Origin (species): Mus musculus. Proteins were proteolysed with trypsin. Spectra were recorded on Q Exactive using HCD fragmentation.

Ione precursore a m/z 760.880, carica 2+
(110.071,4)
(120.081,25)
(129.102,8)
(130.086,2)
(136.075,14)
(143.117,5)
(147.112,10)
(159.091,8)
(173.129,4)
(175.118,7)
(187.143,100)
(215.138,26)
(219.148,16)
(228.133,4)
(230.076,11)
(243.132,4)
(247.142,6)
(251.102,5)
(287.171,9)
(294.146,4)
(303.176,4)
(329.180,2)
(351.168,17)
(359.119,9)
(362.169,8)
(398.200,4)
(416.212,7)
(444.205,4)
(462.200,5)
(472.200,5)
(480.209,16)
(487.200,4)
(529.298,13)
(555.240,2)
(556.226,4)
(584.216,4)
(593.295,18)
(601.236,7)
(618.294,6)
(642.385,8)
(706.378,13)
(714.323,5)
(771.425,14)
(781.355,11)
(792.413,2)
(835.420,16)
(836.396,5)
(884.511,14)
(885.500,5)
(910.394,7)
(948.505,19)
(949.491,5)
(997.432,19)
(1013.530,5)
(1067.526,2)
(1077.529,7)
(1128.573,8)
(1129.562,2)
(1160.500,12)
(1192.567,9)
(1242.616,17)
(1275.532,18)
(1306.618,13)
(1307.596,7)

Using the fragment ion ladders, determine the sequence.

Precursor neutral mass is 1519.745 Da (m/z 760.880, charge state 2+).

y ladder (C-terminus first), start = water + proton (19.018):
y1 147.112: +128.094 = K
y2 294.146: +147.034 = M(+15.99)
y3 351.168: +57.022 = G
y4 480.209: +129.041 = E
y5 593.295: +113.086 = L/I
y6 706.378: +113.083 = L/I
y7 835.420: +129.042 = E
y8 948.505: +113.085 = L/I
y10 1192.567: +244.062 = a gap (could be D + E, in either order)
y11 1306.618: +114.051 = N
Between the last y ion and the whole peptide (MH+): 214.13 = a gap (could be L/I + T, in either order)

b series read N-terminus first; origin at a proton (1.007):
b2 215.138: +214.131 = a gap (could be L/I + T, in either order)
b3 329.180: +114.042 = N
b4 444.205: +115.025 = D

Between the cleavages of b 444.205 and y 948.505, by the precursor mass: 129.05 = E

Reading, N- to C-terminus: <gap 214.131>NDELELLEGM[Oxidation]K (unresolved stretches are given as masses). Read L as L or I.

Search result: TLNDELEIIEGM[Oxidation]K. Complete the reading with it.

- TL: calculated 214.132, observed 214.131
Total: 1519.744 Da calculated, 1519.745 Da from the precursor.

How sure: 99%
Marked peaks: y1 at 147.112 | y2 at 294.146 | y3 at 351.168 | y4 at 480.209 | y5 at 593.295 | y6 at 706.378 | y7 at 835.420 | y8 at 948.505 | y10 at 1192.567 | y11 at 1306.618 | b2 at 215.138 | b3 at 329.180 | b4 at 444.205 | y1-H2O at 129.102 | y1-NH3 at 130.086 | y3-CH4SO at 287.171 | y4-H2O at 462.200 | y5-CH4SO at 529.298 | y7-CH4SO at 771.425 | y10-CH4SO at 1128.573 | y11-CH4SO at 1242.616 | b5-H2O at 555.240 | b5-NH3 at 556.226 | a2 at 187.143 | a4 at 416.212 | int(LN) at 228.133 | int(ND) at 230.076 | int(EL) at 243.132 | int(NDE) at 359.119 | int(LNDE) at 472.200 | int(DELE) at 487.200